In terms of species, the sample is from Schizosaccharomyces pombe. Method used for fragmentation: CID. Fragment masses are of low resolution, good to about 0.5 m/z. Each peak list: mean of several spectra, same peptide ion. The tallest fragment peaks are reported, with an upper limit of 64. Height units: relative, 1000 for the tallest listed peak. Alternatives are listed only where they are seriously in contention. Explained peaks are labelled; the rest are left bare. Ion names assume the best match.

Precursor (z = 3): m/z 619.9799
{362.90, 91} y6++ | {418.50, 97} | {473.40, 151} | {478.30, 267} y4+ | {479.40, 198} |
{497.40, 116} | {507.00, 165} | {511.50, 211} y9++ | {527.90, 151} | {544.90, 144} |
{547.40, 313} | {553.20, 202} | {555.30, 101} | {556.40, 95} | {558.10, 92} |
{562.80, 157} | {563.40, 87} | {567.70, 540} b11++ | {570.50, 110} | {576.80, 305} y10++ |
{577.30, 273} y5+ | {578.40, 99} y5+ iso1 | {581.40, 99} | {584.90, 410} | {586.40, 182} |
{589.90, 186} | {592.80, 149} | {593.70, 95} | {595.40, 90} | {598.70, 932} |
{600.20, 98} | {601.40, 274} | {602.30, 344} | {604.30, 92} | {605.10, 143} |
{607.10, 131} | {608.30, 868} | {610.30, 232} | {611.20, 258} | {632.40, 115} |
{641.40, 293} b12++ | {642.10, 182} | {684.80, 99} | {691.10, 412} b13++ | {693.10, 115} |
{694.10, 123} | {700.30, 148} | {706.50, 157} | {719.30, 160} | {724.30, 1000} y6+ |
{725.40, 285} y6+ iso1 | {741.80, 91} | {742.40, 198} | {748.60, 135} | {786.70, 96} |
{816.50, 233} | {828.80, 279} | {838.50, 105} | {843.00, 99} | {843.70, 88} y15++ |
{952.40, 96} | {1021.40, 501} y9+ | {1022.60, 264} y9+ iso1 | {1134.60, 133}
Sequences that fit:
  TAPHPMAMSLPFVHHGK (very likely)
Monoisotopic mass: 1856.9178 Da | Intensity explained: 33% | Stretches of unproven order: T1-A2, P3-A7, S9-P11, H14-K17